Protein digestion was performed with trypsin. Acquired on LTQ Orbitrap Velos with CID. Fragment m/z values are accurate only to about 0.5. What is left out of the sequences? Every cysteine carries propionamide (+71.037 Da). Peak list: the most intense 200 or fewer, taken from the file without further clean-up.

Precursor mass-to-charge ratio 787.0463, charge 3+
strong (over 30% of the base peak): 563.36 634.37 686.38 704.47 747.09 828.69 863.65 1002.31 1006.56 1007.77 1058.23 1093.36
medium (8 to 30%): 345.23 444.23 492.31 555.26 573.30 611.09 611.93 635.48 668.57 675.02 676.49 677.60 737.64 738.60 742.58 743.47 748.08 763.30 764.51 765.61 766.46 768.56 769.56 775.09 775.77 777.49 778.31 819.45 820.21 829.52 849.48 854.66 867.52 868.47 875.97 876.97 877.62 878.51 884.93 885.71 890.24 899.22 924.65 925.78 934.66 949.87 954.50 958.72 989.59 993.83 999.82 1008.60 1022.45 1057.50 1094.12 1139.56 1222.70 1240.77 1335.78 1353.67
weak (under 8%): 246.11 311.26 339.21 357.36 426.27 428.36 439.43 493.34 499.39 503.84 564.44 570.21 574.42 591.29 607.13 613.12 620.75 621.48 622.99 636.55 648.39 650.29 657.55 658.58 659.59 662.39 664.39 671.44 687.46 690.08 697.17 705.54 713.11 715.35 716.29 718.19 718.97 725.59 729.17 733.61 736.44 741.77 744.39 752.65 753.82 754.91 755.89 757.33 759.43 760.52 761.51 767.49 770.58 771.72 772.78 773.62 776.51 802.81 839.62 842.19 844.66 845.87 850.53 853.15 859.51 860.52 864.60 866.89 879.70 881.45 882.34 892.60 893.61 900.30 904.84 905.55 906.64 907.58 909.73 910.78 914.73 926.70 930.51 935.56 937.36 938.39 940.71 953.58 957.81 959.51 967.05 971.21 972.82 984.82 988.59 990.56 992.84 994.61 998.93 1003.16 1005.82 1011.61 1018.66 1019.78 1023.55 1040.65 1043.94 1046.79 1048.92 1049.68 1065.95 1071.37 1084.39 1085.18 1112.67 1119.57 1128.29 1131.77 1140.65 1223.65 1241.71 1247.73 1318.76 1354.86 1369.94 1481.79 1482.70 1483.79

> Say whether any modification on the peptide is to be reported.
Yes. Present: oxidation on M19.

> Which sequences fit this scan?
EGGISFIYGSQTIENEAAM(+15.99)VAR
How sure: 99%

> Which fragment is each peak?
- 828.69: y15^2
- 1093.36: b21^2
- 863.65: b16^2
- 634.37: y6
- 747.09: y14^2
- 1006.56: y9
- 563.36: y5
- 704.47: b7
- 1002.31: y18^2
- 686.38: b7-H2O
- 958.72: y17^2
- 867.52: b8
- 668.57: b13-H2O^2
- 492.31: y4
- 763.30: y7
- 877.62: y8
- 573.30: b6-H2O
- 1057.50: b20^2
- 899.22: b17^2
- 849.48: b8-H2O
- 884.93: y16^2
- 934.66: b18^2
- 1240.77: b12
- 1353.67: b13
- 611.93: b12-H2O^2
- 878.51: y8 13C
- 819.45: y15-H2O^2
- 675.02: y12^2
- 868.47: b8 13C
- 854.66: b16-H2O^2
- 635.48: y6 13C
- 1139.56: b11
- 924.65: b9
- 345.23: y3
- 444.23: b5
- 611.09: y11^2
- 1354.86: b13 13C
- 850.53: b8-H2O 13C
- 859.51: y8-H2O
- 591.29: b6
- 426.27: b5-H2O
- 564.44: y5 13C
- 705.54: b7 13C
- 687.46: b7-H2O 13C
- 1011.61: b10
- 1482.70: b14
- 1119.57: y10
- 1483.79: b14 13C
- 1241.71: b12 13C
- 1140.65: b11 13C
- 493.34: y4 13C
- 574.42: b6-H2O 13C

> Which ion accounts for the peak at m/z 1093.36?
m/z 1093.36, ion b21^2, the first 21 residues (EGGISFIYGSQTIENEAAMVA), charge 2+.

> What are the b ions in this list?
b5, b6, b7, b8, b9, b10, b11, b12, b13, b14, b16, b17, b18, b20 and b21.

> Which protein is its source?
Inositol-5'-monophosphate dehydrogenase (IMP dehydrogenase) (IMPDH) (IMPD) (guaB, Q185K9), residues 74 to 95.